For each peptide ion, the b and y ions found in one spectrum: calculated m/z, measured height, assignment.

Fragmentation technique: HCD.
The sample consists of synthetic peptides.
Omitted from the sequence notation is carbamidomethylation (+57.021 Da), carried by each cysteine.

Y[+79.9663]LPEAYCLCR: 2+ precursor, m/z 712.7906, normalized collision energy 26
175.119	2	y_1
335.150	1	y_2
357.121	3	b_2
534.734	100	y_8²⁺
583.216	2	b_4
591.276	2	y_9²⁺
608.264	4	y_4
654.253	2	b_5
771.328	8	y_5
842.365	14	y_6
971.407	5	y_7
1068.460	17	y_8

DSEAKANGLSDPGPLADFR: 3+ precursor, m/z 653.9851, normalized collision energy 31
175.119	6	y_1
203.066	14	b_2
311.171	4	y_5²⁺
322.187	66	y_2
332.109	8	b_3
359.698	45	y_6²⁺
387.175	4	b_8²⁺
388.208	5	y_7²⁺
403.146	8	b_4
436.735	75	y_8²⁺
487.233	3	b_10²⁺
494.248	6	y_9²⁺
508.251	25	y_4
531.241	3	b_5
602.278	9	b_6
621.336	13	y_5
716.321	6	b_7
718.388	47	y_6
773.342	24	b_8
775.410	52	y_7
872.462	100	y_8
886.427	12	b_9
973.458	4	b_10
987.489	5	y_9
1074.521	8	y_10
1088.485	31	b_11
1242.560	2	b_13

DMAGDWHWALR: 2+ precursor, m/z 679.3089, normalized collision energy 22
175.119	30	y_1
247.075	37	b_2
288.203	18	y_2
318.112	20	b_3
359.240	24	y_3
434.732	17	y_6²⁺
490.160	17	b_5
520.757	43	y_8²⁺
545.319	45	y_4
556.275	100	y_9²⁺
621.795	77	y_10²⁺
676.240	14	b_6
682.378	29	y_5
813.298	18	b_7
868.458	46	y_6
999.378	21	b_8
1040.506	40	y_8
1111.543	29	y_9

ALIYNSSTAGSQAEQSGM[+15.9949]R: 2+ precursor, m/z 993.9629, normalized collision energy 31
175.119	16	y_1
185.128	74	b_2
298.213	87	b_3
379.176	18	y_3
461.276	12	b_4
466.208	28	y_4
575.319	4	b_5
594.266	31	y_5
662.351	11	b_6
723.309	20	y_6
794.346	35	y_7
845.360	3	y_16²⁺
922.405	20	y_8
1009.437	26	y_9
1066.458	100	y_10
1137.495	58	y_11
1238.543	40	y_12
1325.575	40	y_13
1412.607	46	y_14
1526.650	37	y_15
1689.713	20	y_16

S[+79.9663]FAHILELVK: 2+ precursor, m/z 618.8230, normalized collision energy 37
147.113	100	y_1
246.181	39	y_2
315.074	8	b_2
359.265	17	y_3
386.111	4	b_3
426.271	28	y_7²⁺
461.790	7	y_8²⁺
488.308	11	y_4
523.170	12	b_4
601.392	34	y_5
636.254	8	b_5
714.476	33	y_6
749.338	4	b_6
851.535	28	y_7
878.381	19	b_7
922.572	8	y_8
991.465	5	b_8

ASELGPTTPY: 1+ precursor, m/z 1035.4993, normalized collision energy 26
279.134	39	y_2
288.119	7	b_3
380.182	14	y_3
401.203	5	b_4
458.225	15	b_5
555.277	4	b_6
578.282	66	y_5
635.304	50	y_6
656.325	15	b_7
748.388	12	y_7
757.373	100	b_8
854.425	3	b_9
877.430	3	y_8

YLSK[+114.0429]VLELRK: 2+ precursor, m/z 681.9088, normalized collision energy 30
147.113	9	y_1
277.155	31	b_2
303.214	12	y_2
364.187	5	b_3
416.298	28	y_3
500.319	17	y_7²⁺
543.835	96	y_8²⁺
545.341	32	y_4
600.377	37	y_9²⁺
606.325	7	b_4
608.856	7	b_9²⁺
658.425	59	y_5
705.393	11	b_5
757.493	61	y_6
818.477	8	b_6
947.520	7	b_7
999.631	21	y_7
1086.663	100	y_8

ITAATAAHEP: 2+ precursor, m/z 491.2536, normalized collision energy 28
116.071	9	y_1
215.139	83	b_2
286.176	11	b_3
313.151	4	y_6²⁺
357.213	9	b_4
382.172	17	y_3
384.188	1	y_8²⁺
433.722	3	b_9²⁺
434.712	7	y_9²⁺
453.209	12	y_4
458.261	2	b_5
524.246	18	y_5
529.298	1	b_6
625.294	40	y_6
696.331	39	y_7
737.394	2	b_8
767.368	100	y_8
866.437	4	b_9
868.416	40	y_9

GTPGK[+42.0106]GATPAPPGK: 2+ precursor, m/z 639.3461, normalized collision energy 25
159.076	1	b_2
301.187	2	y_3
398.240	9	y_4
483.256	3	b_5
560.311	100	y_12²⁺
566.330	4	y_6
667.377	2	y_7
712.362	1	b_8
738.414	1	y_8
795.436	8	y_9
880.452	2	b_10
1022.563	2	y_11
1119.616	2	y_12

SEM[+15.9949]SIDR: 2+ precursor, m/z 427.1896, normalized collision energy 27
175.119	18	y_1
217.082	46	b_2
290.146	20	y_2
319.152	17	y_5²⁺
364.117	7	b_3
383.674	4	y_6²⁺
403.230	15	y_3
451.149	2	b_4
490.262	79	y_4
637.297	100	y_5
766.340	3	y_6